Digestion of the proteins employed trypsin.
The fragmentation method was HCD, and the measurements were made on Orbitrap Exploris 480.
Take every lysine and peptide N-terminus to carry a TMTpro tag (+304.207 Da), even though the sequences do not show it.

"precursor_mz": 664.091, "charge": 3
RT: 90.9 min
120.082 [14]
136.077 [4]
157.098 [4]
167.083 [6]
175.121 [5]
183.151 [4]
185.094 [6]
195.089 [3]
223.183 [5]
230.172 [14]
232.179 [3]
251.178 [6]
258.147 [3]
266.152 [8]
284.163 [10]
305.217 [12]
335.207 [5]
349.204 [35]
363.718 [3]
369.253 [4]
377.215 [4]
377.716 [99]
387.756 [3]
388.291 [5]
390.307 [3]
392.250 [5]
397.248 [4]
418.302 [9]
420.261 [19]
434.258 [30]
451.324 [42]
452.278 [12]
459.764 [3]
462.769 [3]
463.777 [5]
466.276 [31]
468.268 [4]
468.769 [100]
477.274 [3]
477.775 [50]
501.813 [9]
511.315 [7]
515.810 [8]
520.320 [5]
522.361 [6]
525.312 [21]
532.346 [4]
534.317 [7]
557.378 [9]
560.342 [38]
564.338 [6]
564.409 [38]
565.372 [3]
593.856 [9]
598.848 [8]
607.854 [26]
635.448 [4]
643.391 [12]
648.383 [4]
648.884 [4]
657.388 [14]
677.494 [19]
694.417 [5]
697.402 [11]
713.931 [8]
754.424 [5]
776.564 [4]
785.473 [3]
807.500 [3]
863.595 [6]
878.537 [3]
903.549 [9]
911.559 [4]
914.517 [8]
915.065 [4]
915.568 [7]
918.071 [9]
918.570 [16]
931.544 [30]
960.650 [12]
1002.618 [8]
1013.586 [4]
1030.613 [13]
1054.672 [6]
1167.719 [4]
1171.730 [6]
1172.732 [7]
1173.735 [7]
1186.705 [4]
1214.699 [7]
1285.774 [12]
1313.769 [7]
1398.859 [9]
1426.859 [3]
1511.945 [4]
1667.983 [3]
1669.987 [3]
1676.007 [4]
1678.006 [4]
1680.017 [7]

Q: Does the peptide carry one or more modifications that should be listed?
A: No, none to report.

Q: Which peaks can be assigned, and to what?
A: 266.152 int. VPS-H2O, 284.163 int. VPS, 305.217 whole tag, 397.248 int. PSVI, 451.324 y1, 466.276 b5(2+), 515.810 b6(2+), 557.378 b2-NH3, 564.338 b7(2+), 564.409 y2, 598.848 b8-H2O(2+), 607.854 b8(2+), 648.383 b9-H2O(2+), 648.884 b9-H2O(2+)+i, 657.388 b9(2+), 677.494 y3, 713.931 b10(2+), 776.564 y4, 785.473 b4-NH3, 863.595 y5, 903.549 a5, 914.517 b5-NH3, 931.544 b5, 960.650 y6, 1002.618 a6, 1013.586 b6-NH3, 1030.613 b6, 1171.730 y8-NH3, 1172.732 y8-NH3+i, 1173.735 y8-NH3+2i, 1186.705 a8, 1214.699 b8, 1285.774 a9, 1313.769 b9, 1398.859 y10-H2O, 1426.859 b10, 1511.945 y11-H2O

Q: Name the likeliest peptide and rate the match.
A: RLPMEVPSVILK, probability 0.99

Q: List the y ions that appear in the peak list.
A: y1, y2, y3, y4, y5 and y6.

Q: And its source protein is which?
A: Constitutive coactivator of PPAR-gamma-like protein 2 (Fam120c, Q8C3F2), residues 678 to 689.

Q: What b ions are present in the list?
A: b5, b6, b7, b8, b9 and b10.